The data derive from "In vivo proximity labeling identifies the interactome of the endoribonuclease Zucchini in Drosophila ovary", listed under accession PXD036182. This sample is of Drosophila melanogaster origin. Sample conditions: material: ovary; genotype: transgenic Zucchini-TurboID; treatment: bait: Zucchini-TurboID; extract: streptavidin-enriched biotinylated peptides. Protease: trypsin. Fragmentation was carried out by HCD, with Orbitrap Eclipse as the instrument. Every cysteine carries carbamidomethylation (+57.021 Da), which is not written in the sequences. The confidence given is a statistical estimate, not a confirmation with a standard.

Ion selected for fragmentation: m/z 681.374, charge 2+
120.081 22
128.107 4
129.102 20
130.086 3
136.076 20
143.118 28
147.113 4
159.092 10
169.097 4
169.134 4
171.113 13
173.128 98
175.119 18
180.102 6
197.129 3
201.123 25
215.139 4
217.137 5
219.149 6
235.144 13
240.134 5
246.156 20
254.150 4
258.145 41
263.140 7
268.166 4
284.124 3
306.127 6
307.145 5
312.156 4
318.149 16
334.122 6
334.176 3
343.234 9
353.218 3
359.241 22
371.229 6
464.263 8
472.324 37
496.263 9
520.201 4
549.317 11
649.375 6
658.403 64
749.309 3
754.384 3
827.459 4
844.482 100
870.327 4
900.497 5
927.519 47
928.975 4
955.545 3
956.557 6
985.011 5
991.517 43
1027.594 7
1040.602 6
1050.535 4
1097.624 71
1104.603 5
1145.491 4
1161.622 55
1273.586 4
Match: SIGLM(+15.99)WWLLAR (0.99)
Mods: oxidation on M5
Calculated mass: 1360.7326 Da
Bond coverage: 9 of 10
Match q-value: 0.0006
Measured neutral mass: 1360.733 Da
Residues the ladder does not order: S1-I2
Fragment annotation:
int. IG-CO 143.118
W immonium 159.092
int. IG 171.113
a2 173.128
y1 175.119
b2 201.123
b3-H2O 240.134
y2 246.156
b3 258.145
int. M(+15.99)W-CO 306.127
int. GLM(+15.99) 318.149
int. M(+15.99)W 334.122
a4 343.234
b4-H2O 353.218
y3 359.241
b4 371.229
y7-CH4SO 2+ 464.263
y4 472.324
y7 2+ 496.263
int. M(+15.99)WW 520.201
precursor-CH4SO 2+ 649.375
y5 658.403
y6-NH3 827.459
y6 844.482
y7-CH4SO 927.519
y7 991.517
y8-CH4SO 1040.602
y9-CH4SO 1097.624
y8 1104.603
y9 1161.622